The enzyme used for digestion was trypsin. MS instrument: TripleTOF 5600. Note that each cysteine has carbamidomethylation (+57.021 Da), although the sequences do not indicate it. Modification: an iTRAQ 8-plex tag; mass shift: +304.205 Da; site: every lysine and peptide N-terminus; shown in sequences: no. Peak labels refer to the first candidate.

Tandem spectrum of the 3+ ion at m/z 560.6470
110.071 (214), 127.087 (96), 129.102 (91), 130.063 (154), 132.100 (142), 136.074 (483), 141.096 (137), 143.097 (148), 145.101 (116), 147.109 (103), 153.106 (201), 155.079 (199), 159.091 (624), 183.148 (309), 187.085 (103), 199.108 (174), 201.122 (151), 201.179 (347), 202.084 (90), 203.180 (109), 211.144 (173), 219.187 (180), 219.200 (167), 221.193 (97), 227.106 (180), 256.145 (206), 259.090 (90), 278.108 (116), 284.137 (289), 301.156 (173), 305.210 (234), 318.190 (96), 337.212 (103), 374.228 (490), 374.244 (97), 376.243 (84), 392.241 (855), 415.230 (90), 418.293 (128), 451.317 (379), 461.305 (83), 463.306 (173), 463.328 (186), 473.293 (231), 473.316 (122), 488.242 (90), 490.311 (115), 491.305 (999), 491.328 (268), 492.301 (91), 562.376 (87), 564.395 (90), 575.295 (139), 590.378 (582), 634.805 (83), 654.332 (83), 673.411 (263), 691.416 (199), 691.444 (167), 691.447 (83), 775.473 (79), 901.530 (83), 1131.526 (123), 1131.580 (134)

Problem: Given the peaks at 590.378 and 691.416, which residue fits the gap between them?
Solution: Delta = 101.038; match: threonine (T) (residue mass 101.048).

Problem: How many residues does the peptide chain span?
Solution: The peptide has 12 residues.

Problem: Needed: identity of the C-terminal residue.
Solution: That is leucine or isoleucine (L/I).

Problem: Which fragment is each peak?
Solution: 132.100 y1 | 136.074 imm. Y | 159.091 imm. W | 305.210 whole tag | 392.241 b1 | 415.230 y3 | 463.306 a2 | 473.293 b2-H2O | 488.242 internal PIYN | 491.305 b2 | 562.376 a3 | 590.378 b3 | 673.411 b4-H2O | 691.416 b4

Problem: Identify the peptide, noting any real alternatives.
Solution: SVVTPIYNSPWL [confident, 99%]

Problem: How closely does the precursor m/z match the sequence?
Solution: m/z calculated: 560.6485. Resulting error: -2.7 ppm.

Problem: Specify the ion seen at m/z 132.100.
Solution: m/z 132.100 corresponds to y1, i.e. the last residue (L), charge 1+.

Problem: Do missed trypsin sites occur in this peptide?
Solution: No, none.

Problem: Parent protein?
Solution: Aldehyde dehydrogenase 1 (Ahy_A05g023123, A0A445D2Y8), residues 494 to 505; it is shared, with other genes numbering 3.